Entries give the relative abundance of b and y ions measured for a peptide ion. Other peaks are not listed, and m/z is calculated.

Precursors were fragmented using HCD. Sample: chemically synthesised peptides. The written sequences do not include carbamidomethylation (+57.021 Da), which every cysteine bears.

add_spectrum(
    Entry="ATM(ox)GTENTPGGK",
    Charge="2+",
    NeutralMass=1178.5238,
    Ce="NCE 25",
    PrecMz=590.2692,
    peakList=[(147.113,20,"y1"),(173.092,115,"b2"),(204.134,29,"y2"),(261.156,49,"y3"),(320.127,96,"b3"),(358.208,537,"y4"),(377.149,63,"b4"),(459.256,101,"y5"),(478.197,54,"b5"),(504.227,999,"y10++"),(554.751,363,"y11++"),(573.299,128,"y6"),(607.239,24,"b6"),(702.342,201,"y7"),(721.282,27,"b7"),(803.389,149,"y8"),(822.330,122,"b8"),(860.411,766,"y9"),(976.404,11,"b10"),(1007.446,243,"y10"),(1033.426,8,"b11")]
)